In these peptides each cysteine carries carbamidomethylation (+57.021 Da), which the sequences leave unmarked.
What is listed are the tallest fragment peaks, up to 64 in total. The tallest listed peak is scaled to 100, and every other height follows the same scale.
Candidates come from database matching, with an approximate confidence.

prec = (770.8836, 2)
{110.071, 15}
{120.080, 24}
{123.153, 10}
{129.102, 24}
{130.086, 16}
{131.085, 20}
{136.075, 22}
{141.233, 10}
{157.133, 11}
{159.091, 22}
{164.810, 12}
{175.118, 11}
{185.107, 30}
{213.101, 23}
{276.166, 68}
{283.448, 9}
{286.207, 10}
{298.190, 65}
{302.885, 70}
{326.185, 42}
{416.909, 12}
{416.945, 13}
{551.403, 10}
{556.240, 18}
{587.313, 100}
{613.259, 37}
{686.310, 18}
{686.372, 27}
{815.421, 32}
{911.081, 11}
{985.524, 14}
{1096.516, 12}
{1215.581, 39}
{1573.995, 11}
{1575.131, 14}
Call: (+26)-LWDDGIIDPVDTR 90%
Modifications: an acetaldehyde adduct on the N-terminus; Monoisotopic mass: 1539.7569 Da; Matched intensity: 51%; Backbone bonds with an ion: 7 of 12; Protein: Methylcrotonoyl-CoA carboxylase beta chain, mitochondrial (Mccc2, Q3ULD5); Organism: Mus musculus; Neutral mass: 1539.753 Da
Ion assignments: immonium W (159.09), y1 (175.12), y2 (276.17), a2 (298.19), b2 (326.19), b4 (556.24), y5 (587.31), b5 (613.26), y7 (815.42), y9 (985.52), y11 (1215.58)

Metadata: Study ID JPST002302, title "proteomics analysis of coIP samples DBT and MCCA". Source organism: Mus musculus. Sample details: genotype: wild type; treatment: anti-MCCA antibody pull-down. The protease here was trypsin. How were the spectra acquired? On Q Exactive, using HCD.